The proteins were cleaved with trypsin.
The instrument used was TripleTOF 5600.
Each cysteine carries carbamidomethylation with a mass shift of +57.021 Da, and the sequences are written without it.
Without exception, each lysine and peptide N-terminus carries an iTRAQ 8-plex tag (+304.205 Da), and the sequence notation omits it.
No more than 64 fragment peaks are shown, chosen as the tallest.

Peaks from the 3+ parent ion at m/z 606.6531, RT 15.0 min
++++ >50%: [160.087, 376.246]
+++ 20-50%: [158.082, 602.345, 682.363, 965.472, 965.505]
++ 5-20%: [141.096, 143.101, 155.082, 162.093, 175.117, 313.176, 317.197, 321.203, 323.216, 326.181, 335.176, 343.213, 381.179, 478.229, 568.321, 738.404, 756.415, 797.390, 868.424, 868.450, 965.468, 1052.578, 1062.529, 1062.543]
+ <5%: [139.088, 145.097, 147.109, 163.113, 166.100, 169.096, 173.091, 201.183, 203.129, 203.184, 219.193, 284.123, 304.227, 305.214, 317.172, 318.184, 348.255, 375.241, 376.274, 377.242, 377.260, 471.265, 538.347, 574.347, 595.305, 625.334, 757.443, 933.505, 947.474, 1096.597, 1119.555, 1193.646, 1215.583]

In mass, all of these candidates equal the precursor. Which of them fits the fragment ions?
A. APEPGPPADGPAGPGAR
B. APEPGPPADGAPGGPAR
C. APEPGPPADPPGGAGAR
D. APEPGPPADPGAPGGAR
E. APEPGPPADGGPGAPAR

Best fit: E
b and y ions that find a matching peak: 12 for A, 13 for B, 10 for C, 10 for D and 15 for E.

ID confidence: secure
Interpreted peaks: 155.08 -> int(PG); 169.10 -> int(PA); 175.12 -> y(1); 284.12 -> int(EPG); 305.21 -> intact tag; 313.18 -> y(7)^2; 326.18 -> y(3)-NH3; 343.21 -> y(3); 348.26 -> a(1); 376.25 -> b(1); 381.18 -> int(PEPG); 471.27 -> y(5); 478.23 -> int(PEPGP); 568.32 -> y(6); 574.35 -> a(3); 602.35 -> b(3); 625.33 -> y(7); 682.36 -> y(8); 738.40 -> b(5)-H2O; 756.42 -> b(5); 797.39 -> y(9); 868.42 -> y(10); 947.47 -> y(11)-H2O; 965.47 -> y(11); 1062.53 -> y(12); 1119.56 -> y(13)